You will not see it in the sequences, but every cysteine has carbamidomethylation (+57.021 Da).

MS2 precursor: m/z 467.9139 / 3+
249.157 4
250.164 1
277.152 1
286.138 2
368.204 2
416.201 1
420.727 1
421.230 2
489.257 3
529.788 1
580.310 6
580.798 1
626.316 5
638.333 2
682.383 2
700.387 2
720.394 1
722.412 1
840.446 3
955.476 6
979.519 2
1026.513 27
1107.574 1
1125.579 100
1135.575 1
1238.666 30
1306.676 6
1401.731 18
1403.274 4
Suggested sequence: YLVADK[hydroxyisobutyryl]HWQR
Probability correct: 90%
Modified residues: hydroxyisobutyrylation on K6; Molecular formula: C65H96N18O17; Mass error: -0.2 ppm; Explained intensity: 84%; Bonds covered: 7 of 9; Protein: Lysosomal Pro-X carboxypeptidase (Prcp, Q7TMR0); Location: 70-79; Taxon: Mus musculus
Peaks accounted for: y3 489.257 | y4 626.316 | y5 840.446 | y5++ 420.727 | y6 955.476 | y7 1026.513 | y8 1125.579 | y9 1238.666 | b2 277.152 | y8-H2O 1107.574 | a2 249.157 | precursor 1401.731 | VAD internal 286.138

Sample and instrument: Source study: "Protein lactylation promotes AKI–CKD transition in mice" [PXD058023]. Sampled organism(s): Mus musculus. The study asks whether protein lactylation drives the transition from acute kidney injury to chronic kidney disease in mice. Severe and moderate ischemic AKI models (35 or 25 min bilateral renal ischemia) were compared, and the lactylome of kidney tissue was profiled over time after injury. Experimental condition: material: kidney. Protease used: trypsin. The measurements were made on timsTOF Pro. Processing: isotope clusters collapsed and converted to charge 1; other peaks left as measured.